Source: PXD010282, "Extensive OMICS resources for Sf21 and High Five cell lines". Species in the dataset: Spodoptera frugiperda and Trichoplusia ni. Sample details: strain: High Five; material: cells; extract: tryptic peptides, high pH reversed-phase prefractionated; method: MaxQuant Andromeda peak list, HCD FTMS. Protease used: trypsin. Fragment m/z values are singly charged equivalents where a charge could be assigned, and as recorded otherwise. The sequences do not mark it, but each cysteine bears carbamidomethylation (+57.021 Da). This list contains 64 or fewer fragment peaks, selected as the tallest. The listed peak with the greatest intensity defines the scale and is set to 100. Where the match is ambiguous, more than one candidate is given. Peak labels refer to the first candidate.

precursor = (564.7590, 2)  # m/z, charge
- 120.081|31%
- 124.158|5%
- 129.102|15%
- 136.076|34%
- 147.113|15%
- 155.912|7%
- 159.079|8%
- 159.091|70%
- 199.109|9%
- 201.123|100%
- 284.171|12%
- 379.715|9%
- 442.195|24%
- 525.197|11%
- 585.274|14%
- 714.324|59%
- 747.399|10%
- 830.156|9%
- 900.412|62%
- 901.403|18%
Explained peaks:
* 129.102 = y1-H2O
* 147.113 = y1
* 159.091 = immonium W
* 201.123 = a2
* 284.171 = y2
* 442.195 = y6-NH3++
* 585.274 = y4
* 714.324 = y5
* 900.412 = y6
Peptide call: DLWEDWHK
P(correct): 99%
Calculated monoisotopic mass: 1127.5036 Da; Precursor error: -0.1 ppm; Explained intensity: 71%; Bond coverage: 5 of 7; Protein's organism: Trichoplusia ni; Order not fixed by the main ion series: D1-L2, D5-W6